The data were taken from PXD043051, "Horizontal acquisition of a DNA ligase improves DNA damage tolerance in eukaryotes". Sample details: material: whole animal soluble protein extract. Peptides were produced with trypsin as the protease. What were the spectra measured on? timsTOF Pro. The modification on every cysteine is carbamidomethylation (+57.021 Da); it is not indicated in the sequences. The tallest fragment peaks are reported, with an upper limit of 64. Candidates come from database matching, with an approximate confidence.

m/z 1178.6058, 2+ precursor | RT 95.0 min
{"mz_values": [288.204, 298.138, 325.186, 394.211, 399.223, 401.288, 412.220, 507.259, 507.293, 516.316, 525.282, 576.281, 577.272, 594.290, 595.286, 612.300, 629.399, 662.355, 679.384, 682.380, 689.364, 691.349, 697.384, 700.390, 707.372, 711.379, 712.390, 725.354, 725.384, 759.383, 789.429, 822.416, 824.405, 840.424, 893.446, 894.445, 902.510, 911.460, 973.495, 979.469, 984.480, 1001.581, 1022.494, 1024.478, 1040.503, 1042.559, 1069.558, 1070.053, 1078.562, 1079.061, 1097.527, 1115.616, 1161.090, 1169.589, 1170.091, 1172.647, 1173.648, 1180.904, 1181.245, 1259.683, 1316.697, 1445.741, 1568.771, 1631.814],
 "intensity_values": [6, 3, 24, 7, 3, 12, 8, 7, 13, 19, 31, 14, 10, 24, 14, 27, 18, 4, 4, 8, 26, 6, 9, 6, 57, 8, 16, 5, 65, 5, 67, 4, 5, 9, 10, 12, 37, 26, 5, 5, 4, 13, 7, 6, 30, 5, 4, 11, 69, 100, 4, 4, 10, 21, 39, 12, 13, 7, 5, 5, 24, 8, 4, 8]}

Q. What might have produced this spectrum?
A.
#1 EAPLNSIWEGSGNVICLDILR (99%)

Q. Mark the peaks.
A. y2 288.204, y3 401.288, y4 516.316, y5 629.399, y6 789.429, y7 902.510, y8 1001.581, y9 1115.616, y10 1172.647, y11 1259.683, y12 1316.697, y13 1445.741, y14 1631.814, y17++ 973.495, y19++ 1078.562, b3 298.138, b6 612.300, b7 725.384, b8 911.460, b9 1040.503, b10 1097.527, y19-H2O++ 1069.558, y19-NH3++ 1070.053, b5-H2O 507.259, b6-H2O 594.290, b7-H2O 707.372, b8-H2O 893.446, b8-NH3 894.445, b9-H2O 1022.494, a7 697.384, prec-H2O++ 1169.589, prec-NH3++ 1170.091, int. PLN 325.186, int. PLNS 412.220, int. PLNSIW 711.379, y19++ iso1 1079.061, y10 iso1 1173.648

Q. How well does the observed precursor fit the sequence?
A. Since the calculated m/z is 1178.6019, the error works out to +3.3 ppm.

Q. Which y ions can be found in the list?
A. y2, y3, y4, y5, y6, y7, y8, y9, y10, y11, y12, y13, y14, y17 and y19.